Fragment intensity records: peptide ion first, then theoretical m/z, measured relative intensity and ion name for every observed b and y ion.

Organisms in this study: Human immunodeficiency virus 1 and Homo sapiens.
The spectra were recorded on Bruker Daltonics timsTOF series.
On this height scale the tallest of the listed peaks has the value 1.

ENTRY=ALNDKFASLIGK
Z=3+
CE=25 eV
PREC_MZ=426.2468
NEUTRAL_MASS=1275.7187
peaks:
317.218, 0.66 [y3]
432.271, 1.00 [y8^2]
489.785, 0.45 [y9^2]
517.334, 0.42 [y5]
546.806, 0.58 [y10^2]
588.372, 0.45 [y6]
603.348, 0.47 [y11^2]
689.362, 0.61 [b6]
735.440, 0.48 [y7]
847.431, 0.33 [b8]
$$$$

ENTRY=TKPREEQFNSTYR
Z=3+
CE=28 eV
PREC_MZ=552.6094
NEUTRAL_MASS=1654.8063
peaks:
320.656, 0.25 [y5^2]
338.182, 0.08 [y2]
435.227, 0.13 [b7^2]
439.230, 0.10 [y3]
508.762, 0.10 [b8^2]
526.262, 0.14 [y4]
565.783, 0.27 [b9^2]
640.305, 0.22 [y5]
665.313, 0.09 [y10^2]
713.839, 1.00 [y11^2]
741.389, 0.08 [b6]
777.887, 0.13 [y12^2]
787.373, 0.13 [y6]
869.448, 0.11 [b7]
915.432, 0.10 [y7]
1173.517, 0.08 [y9]
$$$$

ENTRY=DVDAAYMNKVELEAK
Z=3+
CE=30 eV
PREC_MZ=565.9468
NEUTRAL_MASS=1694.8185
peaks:
218.150, 0.32 [y2]
330.130, 0.58 [b3]
347.193, 0.37 [y3]
401.167, 0.46 [b4]
460.277, 0.68 [y4]
465.766, 0.62 [y8^2]
531.287, 0.63 [y9^2]
589.319, 0.32 [y5]
612.818, 0.88 [y10^2]
648.337, 0.62 [y11^2]
683.855, 0.82 [y12^2]
688.388, 0.55 [y6]
741.369, 1.00 [y13^2]
816.483, 0.52 [y7]
930.525, 0.61 [y8]
1061.566, 0.64 [y9]
$$$$

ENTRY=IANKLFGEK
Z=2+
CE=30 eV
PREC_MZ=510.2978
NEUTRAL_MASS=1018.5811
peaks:
333.177, 0.26 [y3]
427.266, 0.48 [b4]
480.245, 0.37 [y4]
540.350, 0.18 [b5]
593.329, 0.72 [y5]
721.424, 0.23 [y6]
744.440, 0.39 [b7]
835.467, 0.52 [y7]
873.483, 0.23 [b8]
906.504, 1.00 [y8]
$$$$

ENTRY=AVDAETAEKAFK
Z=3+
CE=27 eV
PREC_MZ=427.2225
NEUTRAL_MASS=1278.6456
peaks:
347.200, 0.57 [y6^2]
365.218, 0.62 [y3]
397.724, 1.00 [y7^2]
493.313, 0.46 [y4]
555.277, 0.35 [y10^2]
604.812, 0.54 [y11^2]
622.356, 0.33 [y5]
693.393, 0.46 [y6]
794.441, 0.60 [y7]
923.483, 0.85 [y8]
$$$$

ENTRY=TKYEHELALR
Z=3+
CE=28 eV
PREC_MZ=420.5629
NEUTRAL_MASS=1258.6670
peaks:
288.203, 0.55 [y2]
330.161, 0.52 [b5^2]
359.240, 0.18 [y3]
369.716, 0.76 [y6^2]
393.213, 0.40 [b3]
434.238, 0.34 [y7^2]
472.324, 0.35 [y4]
486.743, 0.60 [b8^2]
515.769, 0.37 [y8^2]
579.817, 0.66 [y9^2]
601.367, 0.57 [y5]
738.426, 1.00 [y6]
867.468, 0.58 [y7]
1030.532, 0.22 [y8]
$$$$

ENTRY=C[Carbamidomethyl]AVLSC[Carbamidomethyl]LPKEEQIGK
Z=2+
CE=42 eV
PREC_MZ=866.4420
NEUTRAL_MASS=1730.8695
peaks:
232.075, 0.87 [b2]
331.143, 0.79 [b3]
444.228, 1.00 [b4]
445.277, 0.45 [y4]
531.260, 0.81 [b5]
574.320, 0.84 [y5]
691.290, 1.00 [b6]
703.362, 0.81 [y6]
804.374, 0.48 [b7]
928.510, 0.74 [y8]
1287.607, 0.60 [b11]
1288.657, 0.39 [y11]
1401.741, 0.50 [y12]
$$$$

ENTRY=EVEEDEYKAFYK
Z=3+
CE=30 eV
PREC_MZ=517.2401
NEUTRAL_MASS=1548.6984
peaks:
229.126, 0.37 [y3^2]
310.176, 0.61 [y2]
328.692, 0.57 [y5^2]
358.161, 0.21 [b3]
410.224, 0.53 [y6^2]
457.245, 0.47 [y3]
474.745, 0.48 [y7^2]
487.203, 0.16 [b4]
528.282, 0.91 [y4]
532.258, 0.77 [y8^2]
596.780, 0.97 [y9^2]
602.230, 0.26 [b5]
656.377, 1.00 [y5]
661.301, 0.61 [y10^2]
702.304, 0.24 [b11^2]
710.835, 0.38 [y11^2]
731.273, 0.15 [b6]
819.440, 0.32 [y6]
948.483, 0.45 [y7]
1063.510, 0.75 [y8]
1192.552, 0.20 [y9]
$$$$

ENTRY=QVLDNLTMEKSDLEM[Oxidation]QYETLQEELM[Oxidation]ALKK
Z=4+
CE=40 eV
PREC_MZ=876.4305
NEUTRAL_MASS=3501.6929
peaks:
341.218, 0.46 [b3]
388.292, 0.65 [y3]
459.329, 0.30 [y4]
489.270, 0.44 [y8^2]
553.300, 0.61 [y9^2]
606.364, 0.41 [y5]
609.842, 0.53 [y10^2]
660.366, 0.82 [y11^2]
683.372, 0.42 [b6]
719.448, 0.39 [y6]
724.887, 0.30 [y12^2]
784.420, 0.34 [b7]
806.419, 0.46 [y13^2]
808.895, 0.48 [b14^2]
848.491, 0.28 [y7]
870.448, 0.57 [y14^2]
882.413, 1.00 [b15^2]
943.966, 0.44 [y15^2]
946.442, 0.59 [b16^2]
977.534, 0.60 [y8]
1008.487, 0.31 [y16^2]
1065.029, 0.54 [y17^2]
1092.495, 0.54 [b18^2]
1105.592, 0.49 [y9]
1122.542, 0.57 [y18^2]
1166.058, 0.65 [y19^2]
1218.676, 0.45 [y10]
1263.591, 0.50 [b21^2]
1319.724, 0.59 [y11]
1410.671, 0.32 [y23^2]
1448.766, 0.30 [y12]
$$$$

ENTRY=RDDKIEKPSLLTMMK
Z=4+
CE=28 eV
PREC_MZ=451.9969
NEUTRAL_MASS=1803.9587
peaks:
205.101, 0.85 [y3^2]
272.135, 0.82 [b2]
278.153, 0.44 [y2]
312.166, 0.43 [y5^2]
387.162, 0.29 [b3]
409.194, 0.95 [y3]
412.224, 1.00 [y7^2]
443.243, 0.36 [b7^2]
510.241, 0.84 [y4]
515.257, 0.45 [b4]
535.285, 0.86 [b9^2]
591.828, 0.99 [b10^2]
623.326, 0.39 [y5]
628.341, 0.51 [b5]
648.370, 0.60 [b11^2]
736.410, 0.47 [y6]
757.384, 0.61 [b6]
823.442, 0.70 [y7]
885.479, 0.57 [b7]
920.494, 0.34 [y8]
$$$$

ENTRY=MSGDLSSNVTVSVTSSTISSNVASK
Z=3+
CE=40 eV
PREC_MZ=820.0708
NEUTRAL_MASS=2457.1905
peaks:
391.128, 0.63 [b4]
404.250, 0.69 [y4]
504.212, 0.99 [b5]
518.293, 1.00 [y5]
605.325, 0.40 [y6]
692.357, 0.86 [y7]
805.441, 0.72 [y8]
891.388, 0.35 [b9]
906.489, 0.96 [y9]
993.521, 0.28 [y10]
1080.553, 0.51 [y11]
1181.601, 0.44 [y12]
1367.701, 0.40 [y14]
$$$$

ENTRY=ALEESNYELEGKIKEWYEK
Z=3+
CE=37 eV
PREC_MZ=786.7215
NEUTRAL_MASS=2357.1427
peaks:
314.171, 0.13 [b3]
439.219, 0.24 [y3]
443.214, 0.29 [b4]
498.263, 0.17 [y7^2]
590.822, 0.26 [y9^2]
625.298, 0.24 [y4]
655.343, 0.15 [y10^2]
682.322, 0.29 [b12^2]
711.885, 0.18 [y11^2]
738.864, 0.22 [b13^2]
754.341, 0.20 [y5]
776.406, 0.27 [y12^2]
807.352, 0.20 [b7]
857.938, 0.52 [y13^2]
867.433, 0.29 [b15^2]
882.436, 0.20 [y6]
914.959, 0.48 [y14^2]
958.475, 0.33 [y15^2]
960.473, 0.18 [b16^2]
995.520, 0.17 [y7]
1022.997, 0.51 [y16^2]
1087.518, 1.00 [y17^2]
1180.636, 0.18 [y9]
1309.679, 0.19 [y10]
$$$$